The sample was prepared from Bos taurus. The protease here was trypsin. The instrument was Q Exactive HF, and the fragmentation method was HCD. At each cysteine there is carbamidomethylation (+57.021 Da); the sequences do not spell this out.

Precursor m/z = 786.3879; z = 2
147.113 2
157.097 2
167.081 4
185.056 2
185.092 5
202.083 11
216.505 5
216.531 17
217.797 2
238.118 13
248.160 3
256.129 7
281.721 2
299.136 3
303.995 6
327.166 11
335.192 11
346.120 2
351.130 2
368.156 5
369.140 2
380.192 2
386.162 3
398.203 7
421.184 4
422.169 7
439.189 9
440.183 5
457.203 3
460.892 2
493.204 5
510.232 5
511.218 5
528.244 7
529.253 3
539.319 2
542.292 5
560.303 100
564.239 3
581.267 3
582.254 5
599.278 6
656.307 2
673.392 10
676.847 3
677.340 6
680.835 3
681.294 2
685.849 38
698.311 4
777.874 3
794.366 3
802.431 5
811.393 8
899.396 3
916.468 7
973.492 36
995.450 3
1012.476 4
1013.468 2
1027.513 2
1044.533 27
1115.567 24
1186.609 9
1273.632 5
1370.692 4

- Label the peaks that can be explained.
  - y1 +K, 147.113
- y2 +T, 248.160
- y3 +S, 335.192
- y6 +PGA, 560.303
- y7 +I, 673.392
- y8 +E, 802.431
- y9 +N, 916.468
- y10 +G, 973.492
- y11 +A, 1044.533
- y12 +A, 1115.567
- y13 +A, 1186.609
- y14 +S, 1273.632
- y15 +P, 1370.692
- y15^2+, 685.849
- b2 +SN, 202.083
- b3 +P, 299.136
- b4 +S, 386.162
- b5 +A, 457.203
- b6 +A, 528.244
- b7 +A, 599.278
- b8 +G, 656.307
- b10 +NE, 899.396
- b11 +I, 1012.476
- y6-18, 542.292
- y11-17, 1027.513
- y15-18^2+, 676.847
- y15-17^2+, 677.340
- b2-17, 185.056
- b4-18, 368.156
- b4-17, 369.140
- b5-18, 439.189
- b5-17, 440.183
- b6-18, 510.232
- b6-17, 511.218
- b7-18, 581.267
- b7-17, 582.254
- b11-17, 995.450
- prec-17^2+, 777.874
- internal-PS-28, 157.097
- internal-PS-18, 167.081
- internal-PS, 185.092
- internal-PSA-18, 238.118
- internal-PSA, 256.129
- internal-PSAA, 327.166
- internal-PSAAA, 398.203

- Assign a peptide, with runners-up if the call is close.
  SNPSAAAGNEIPGASTK
How sure: 0.99

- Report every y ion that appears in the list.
  y1, y2, y3, y6, y7, y8, y9, y10, y11, y12, y13, y14 and y15.

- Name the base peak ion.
  m/z 560.303: y6, the last 6 residues (PGASTK), charge 1+.

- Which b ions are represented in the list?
  b2, b3, b4, b5, b6, b7, b8, b10 and b11.

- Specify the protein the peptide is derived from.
  Tight junction protein 2 (TJP2, A0A3Q1NJS7), residues 1001 to 1017.